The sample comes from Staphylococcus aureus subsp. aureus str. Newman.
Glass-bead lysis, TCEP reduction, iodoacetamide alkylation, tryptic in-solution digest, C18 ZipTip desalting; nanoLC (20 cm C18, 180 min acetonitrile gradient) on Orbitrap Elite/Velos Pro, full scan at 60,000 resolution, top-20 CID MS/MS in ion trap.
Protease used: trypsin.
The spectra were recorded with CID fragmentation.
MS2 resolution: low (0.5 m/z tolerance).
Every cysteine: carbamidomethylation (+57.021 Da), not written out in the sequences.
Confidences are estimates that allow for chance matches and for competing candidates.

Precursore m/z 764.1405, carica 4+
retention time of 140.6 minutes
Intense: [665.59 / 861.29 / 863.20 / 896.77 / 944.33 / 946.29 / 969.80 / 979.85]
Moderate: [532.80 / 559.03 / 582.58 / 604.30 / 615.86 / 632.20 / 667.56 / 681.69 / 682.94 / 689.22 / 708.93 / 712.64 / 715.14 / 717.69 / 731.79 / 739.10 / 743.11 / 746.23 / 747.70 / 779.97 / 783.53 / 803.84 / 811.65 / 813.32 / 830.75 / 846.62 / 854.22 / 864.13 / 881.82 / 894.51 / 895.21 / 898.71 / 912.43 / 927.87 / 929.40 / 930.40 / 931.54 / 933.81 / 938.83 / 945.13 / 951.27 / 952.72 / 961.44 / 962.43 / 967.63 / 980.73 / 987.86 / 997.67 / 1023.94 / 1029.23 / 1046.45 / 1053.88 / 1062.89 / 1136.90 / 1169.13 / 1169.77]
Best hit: R[Label:13C(6)15N(4)]PDYIGAFWNVVNWEK[Label:13C(6)15N(2)]VDELYNATK[Label:13C(6)15N(2)] [0.99]
Modifications: a heavy SILAC label on R1, a heavy SILAC label on K16 and a heavy SILAC label on K25; Elemental formula: C123[13C]18H203N27[15N]8O40; Mass error: +1.2 ppm; Matched intensity: 40%; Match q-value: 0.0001; Protein match: Superoxide dismutase [Mn/Fe] 1 (sodA, P0A0J1); Residues: 175-199; Taxon: Staphylococcus aureus; Neutral mass: 3052.533 Da
Peak annotations:
604.30	y5+
615.86	b10++
665.59	b11++ or b16+++
715.14	b12++
813.32	y13++
846.62	y7+
863.20	y14++
912.43	y15++ or b8-H2O+
929.40	b15++
930.40	b8+
931.54	b8+ isotope
961.44	y8+
962.43	y8+ isotope
969.80	y16++
997.67	b16++
1169.13	b19++